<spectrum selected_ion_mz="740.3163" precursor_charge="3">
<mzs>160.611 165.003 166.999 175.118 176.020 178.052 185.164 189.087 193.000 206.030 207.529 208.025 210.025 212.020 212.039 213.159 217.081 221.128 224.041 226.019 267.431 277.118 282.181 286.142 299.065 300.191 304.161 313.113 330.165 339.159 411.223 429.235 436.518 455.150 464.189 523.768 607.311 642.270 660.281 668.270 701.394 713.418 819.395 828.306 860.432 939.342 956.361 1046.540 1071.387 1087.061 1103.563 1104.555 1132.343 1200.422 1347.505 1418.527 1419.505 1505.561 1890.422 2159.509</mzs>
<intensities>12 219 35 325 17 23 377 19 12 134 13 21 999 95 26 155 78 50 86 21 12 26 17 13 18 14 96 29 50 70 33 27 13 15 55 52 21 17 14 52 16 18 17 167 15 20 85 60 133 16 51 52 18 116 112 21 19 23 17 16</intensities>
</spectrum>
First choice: VISELGDSAFEDQC[+47.9847]GRC[+57.0215]ER, 0.90
Modified residues: trioxidation on C14 and carbamidomethylation on C17 | Monoisotopic mass: 2217.9267 Da | Mass error: +0.2 ppm | Share of listed intensity explained: 47% | Bond coverage: 14 of 18 | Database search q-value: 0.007 | Measured neutral mass: 2217.927 Da | Order not shown by the fragments: V1-I2, L5-D7, G15-R16
Fragment assignments:
m/z 175.118: y1
m/z 185.164: a2
m/z 189.087: SE-CO internal
m/z 213.159: b2
m/z 217.081: SE internal
m/z 277.118: FE internal
m/z 282.181: b3-H2O
m/z 300.191: b3
m/z 304.161: y2
m/z 330.165: ISE internal
m/z 339.159: y5^2+
m/z 411.223: b4-H2O
m/z 429.235: b4
m/z 464.189: y3
m/z 660.281: y5-NH3
m/z 828.306: y6
m/z 939.342: y7-NH3
m/z 956.361: y7
m/z 1071.387: y8
m/z 1200.422: y9
m/z 1347.505: y10
m/z 1418.527: y11
m/z 1505.561: y12

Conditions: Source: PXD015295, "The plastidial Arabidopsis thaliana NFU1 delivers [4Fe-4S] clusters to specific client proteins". The analysed material came from Arabidopsis thaliana. The sample: material: seedlings; time: 14 days; extract: anti-GFP co-immunoprecipitate. Proteins were proteolysed with trypsin. The instrument in this experiment was Q Exactive. The peak lists were processed by MaxQuant, which moves fragments of known charge to their 1+ m/z.